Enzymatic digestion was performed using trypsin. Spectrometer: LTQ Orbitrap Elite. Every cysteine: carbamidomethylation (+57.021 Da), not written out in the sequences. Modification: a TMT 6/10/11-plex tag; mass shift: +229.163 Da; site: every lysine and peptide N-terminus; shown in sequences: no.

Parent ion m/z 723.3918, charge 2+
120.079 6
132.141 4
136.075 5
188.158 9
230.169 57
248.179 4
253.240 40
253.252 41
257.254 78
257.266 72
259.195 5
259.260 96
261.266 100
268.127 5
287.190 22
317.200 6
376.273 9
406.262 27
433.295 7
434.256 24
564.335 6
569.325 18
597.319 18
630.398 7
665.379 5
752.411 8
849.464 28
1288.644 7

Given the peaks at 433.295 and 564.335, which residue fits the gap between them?
The interval measures 131.040 and matches methionine (M), residue mass 131.040.

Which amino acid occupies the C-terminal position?
K (lysine).

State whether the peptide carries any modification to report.
No modifications to list.

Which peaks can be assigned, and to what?
376.27 y1 | 433.30 y2 | 564.34 y3 | 665.38 y4 | 752.41 y5 | 849.46 y6 | 287.19 b1 | 434.26 b2 | 597.32 b3 | 259.20 a1 | 406.26 a2 | 569.33 a3 | 120.08 imm. F | 136.08 imm. Y | 230.17 tag ion

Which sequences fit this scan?
GFYPSTMGK
Est. probability: 99%
Other possibilities: nothing close

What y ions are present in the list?
y1, y2, y3, y4, y5 and y6.

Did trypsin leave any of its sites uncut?
None present.

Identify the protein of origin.
SAP domain-containing protein (MGAL_10B004716, A0A8B6E8K0), residues 1023 to 1031; it is shared, with other genes numbering 1.